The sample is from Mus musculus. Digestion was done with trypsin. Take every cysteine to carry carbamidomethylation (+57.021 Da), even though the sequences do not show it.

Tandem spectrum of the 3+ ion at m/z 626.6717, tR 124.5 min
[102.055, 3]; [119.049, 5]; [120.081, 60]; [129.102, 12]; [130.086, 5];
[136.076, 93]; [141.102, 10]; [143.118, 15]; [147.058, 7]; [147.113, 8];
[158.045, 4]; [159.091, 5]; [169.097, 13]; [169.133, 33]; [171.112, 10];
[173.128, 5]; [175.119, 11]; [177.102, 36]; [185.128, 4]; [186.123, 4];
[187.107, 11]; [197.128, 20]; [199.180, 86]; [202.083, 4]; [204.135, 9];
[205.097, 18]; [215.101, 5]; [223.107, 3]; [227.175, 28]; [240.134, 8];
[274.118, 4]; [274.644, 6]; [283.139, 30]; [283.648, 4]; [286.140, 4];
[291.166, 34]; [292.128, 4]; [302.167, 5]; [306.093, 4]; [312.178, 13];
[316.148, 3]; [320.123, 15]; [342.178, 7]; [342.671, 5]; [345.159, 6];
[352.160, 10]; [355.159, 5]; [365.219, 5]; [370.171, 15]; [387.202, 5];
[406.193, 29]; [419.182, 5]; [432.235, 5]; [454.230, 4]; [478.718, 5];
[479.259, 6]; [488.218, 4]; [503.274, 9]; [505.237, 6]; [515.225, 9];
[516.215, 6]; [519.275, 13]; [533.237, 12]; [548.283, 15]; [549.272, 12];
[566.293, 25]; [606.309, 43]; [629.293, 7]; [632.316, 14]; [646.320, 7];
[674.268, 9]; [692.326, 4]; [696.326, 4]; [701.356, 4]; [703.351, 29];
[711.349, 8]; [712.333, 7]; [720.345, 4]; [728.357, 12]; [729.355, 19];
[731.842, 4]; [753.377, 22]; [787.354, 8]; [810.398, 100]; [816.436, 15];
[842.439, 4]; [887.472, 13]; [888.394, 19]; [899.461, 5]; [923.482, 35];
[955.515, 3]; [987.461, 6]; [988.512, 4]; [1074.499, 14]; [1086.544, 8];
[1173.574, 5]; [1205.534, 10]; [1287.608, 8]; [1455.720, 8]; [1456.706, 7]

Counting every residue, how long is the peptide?
Its length is 18 residues.

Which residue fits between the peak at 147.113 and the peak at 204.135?
The step is 57.022; glycine (G) has residue mass 57.021 and matches it.

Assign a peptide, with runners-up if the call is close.
LIPVPANSYLGFSIDSGK
How sure: 99%

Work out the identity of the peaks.
- 147.113: y1
- 204.135: y2
- 291.166: y3
- 406.193: y4
- 519.275: y5
- 606.309: y6
- 753.377: y7
- 810.398: y8
- 923.482: y9
- 1086.544: y10
- 1173.574: y11
- 1287.608: y12
- 1455.720: y14
- 728.357: y14++
- 227.175: b2
- 955.515: b9
- 129.102: y1-H2O
- 130.086: y1-NH3
- 186.123: y2-H2O
- 187.107: y2-NH3
- 199.180: a2
- 141.102: internal-PA-CO
- 143.118: internal-LG-CO
- 169.097: internal-PA
- 169.133: internal-PV-CO
- 171.112: internal-LG
- 177.102: internal-GF-CO
- 197.128: internal-PV
- 202.083: internal-NS
- 205.097: internal-GF
- 274.118: internal-GFS-H2O
- 283.139: internal-PAN
- 292.128: internal-GFS
- 316.148: internal-SID
- 365.219: internal-PVPA
- 370.171: internal-PANS
- 479.259: internal-PVPAN
- 533.237: internal-PANSY
- 566.293: internal-PVPANS
- 646.320: internal-PANSYL
- 120.081: Imm-F
- 136.076: Imm-Y